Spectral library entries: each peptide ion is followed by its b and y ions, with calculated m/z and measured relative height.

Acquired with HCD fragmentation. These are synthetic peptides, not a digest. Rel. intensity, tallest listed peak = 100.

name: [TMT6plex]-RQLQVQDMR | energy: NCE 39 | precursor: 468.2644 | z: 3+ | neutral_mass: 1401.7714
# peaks
175.119, 43 (y1); 193.639, 3 (b1^2+); 257.669, 4 (b2^2+); 306.159, 100 (y2); 314.211, 4 (b3^2+);
378.240, 19 (b4^2+); 386.271, 5 (b1); 421.186, 3 (y3); 427.774, 7 (b5^2+); 491.803, 16 (b6^2+);
549.245, 6 (y4); 549.317, 74 (b7^2+); 614.837, 5 (b8^2+); 627.414, 3 (b3); 648.313, 7 (y5);
755.473, 2 (b4); 776.372, 3 (y6); 889.456, 2 (y7)

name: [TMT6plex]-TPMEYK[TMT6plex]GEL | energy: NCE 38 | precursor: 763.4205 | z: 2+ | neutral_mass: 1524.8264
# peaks
331.218, 100 (b1); 559.311, 8 (b3); 598.315, 5 (y8^2+); 604.841, 11 (b6^2+); 633.352, 5 (b7^2+);
675.424, 23 (y4); 688.354, 23 (b4); 697.873, 15 (b8^2+); 838.487, 24 (y5); 851.417, 9 (b5);
967.530, 14 (y6); 1098.570, 9 (y7); 1195.623, 67 (y8)

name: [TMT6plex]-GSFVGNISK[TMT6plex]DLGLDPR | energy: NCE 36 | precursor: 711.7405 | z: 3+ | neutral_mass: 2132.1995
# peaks
175.119, 13 (y1); 272.172, 100 (y2); 287.192, 1 (b1); 374.224, 2 (b2); 521.292, 4 (b3);
620.361, 3 (b4); 670.388, 1 (y6); 674.903, 2 (b9^2+); 677.382, 2 (b5); 732.417, 16 (b10^2+);
788.959, 3 (b11^2+); 791.425, 4 (b6); 817.469, 4 (b12^2+); 874.011, 3 (b13^2+); 904.509, 2 (b7);
924.015, 1 (y15^2+); 931.525, 62 (b14^2+); 991.541, 1 (b8)

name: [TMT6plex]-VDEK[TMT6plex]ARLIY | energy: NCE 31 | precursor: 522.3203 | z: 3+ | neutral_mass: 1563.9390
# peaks
182.081, 20 (y1); 295.165, 8 (y2); 329.239, 6 (b1); 444.266, 50 (b2); 465.787, 31 (b4^2+);
496.826, 24 (y6^2+); 501.305, 12 (b5^2+); 561.348, 100 (y7^2+); 579.356, 7 (b6^2+); 618.861, 18 (y8^2+)

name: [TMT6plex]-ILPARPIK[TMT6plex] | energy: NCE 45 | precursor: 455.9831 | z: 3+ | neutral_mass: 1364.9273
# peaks
293.710, 4 (y3^2+); 343.254, 100 (b1); 371.760, 1 (y4^2+); 376.276, 69 (y1); 390.768, 6 (b5^2+);
439.295, 2 (b6^2+); 455.805, 7 (y6^2+); 456.338, 97 (b2); 489.360, 26 (y2); 512.347, 5 (y7^2+);
586.413, 51 (y3); 624.428, 10 (b4); 910.604, 5 (y6); 1023.688, 2 (y7)

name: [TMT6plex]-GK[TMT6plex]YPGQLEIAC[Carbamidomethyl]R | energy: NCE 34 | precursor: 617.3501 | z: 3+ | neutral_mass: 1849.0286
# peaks
175.119, 64 (y1); 287.192, 14 (b1); 322.728, 24 (b2^2+); 335.150, 9 (y2); 404.260, 45 (b3^2+);
406.187, 24 (y3); 481.297, 37 (b5^2+); 519.271, 46 (y4); 522.269, 3 (y9^2+); 545.326, 100 (b6^2+);
601.869, 44 (b7^2+); 644.450, 12 (b2); 648.313, 24 (y5); 666.390, 88 (b8^2+); 722.932, 13 (b9^2+);
758.450, 6 (b10^2+); 761.397, 25 (y6); 782.429, 4 (y11^2+); 807.513, 10 (b3); 889.456, 9 (y7);
946.477, 21 (y8); 961.587, 6 (b5); 1043.530, 75 (y9); 1089.646, 6 (b6); 1206.594, 17 (y10)

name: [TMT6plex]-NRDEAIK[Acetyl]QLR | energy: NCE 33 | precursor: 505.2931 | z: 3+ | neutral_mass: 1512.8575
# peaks
175.119, 88 (y1); 250.661, 15 (b2^2+); 288.203, 49 (y2); 293.687, 8 (y4^2+); 308.174, 81 (b3^2+);
350.229, 10 (y5^2+); 372.696, 71 (b4^2+); 408.214, 16 (b5^2+); 416.262, 25 (y3); 464.756, 34 (b6^2+);
549.809, 87 (b7^2+); 585.833, 8 (y9^2+); 586.367, 88 (y4); 613.838, 100 (b8^2+); 670.380, 51 (b9^2+);
699.451, 35 (y5); 770.488, 40 (y6); 899.531, 21 (y7); 928.505, 15 (b6)

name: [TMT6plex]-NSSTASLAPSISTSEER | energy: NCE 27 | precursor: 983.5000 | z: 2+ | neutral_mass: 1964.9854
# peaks
175.119, 24 (y1); 304.162, 29 (y2); 344.213, 20 (b1); 431.245, 15 (b2); 433.204, 2 (y3);
518.277, 12 (b3); 520.236, 4 (y4); 619.325, 15 (b4); 621.284, 4 (y5); 690.362, 20 (b5);
708.316, 11 (y6); 777.394, 19 (b6); 821.400, 2 (y7); 890.478, 32 (b7); 908.432, 2 (y8);
961.515, 100 (b8); 1005.485, 61 (y9); 1076.522, 26 (y10); 1145.600, 2 (b10); 1189.606, 7 (y11);
1258.684, 6 (b11); 1276.638, 11 (y12); 1347.675, 6 (y13); 1448.723, 4 (y14); 1535.755, 4 (y15);
1622.787, 4 (y16); 1662.838, 4 (b15); 1791.881, 2 (b16)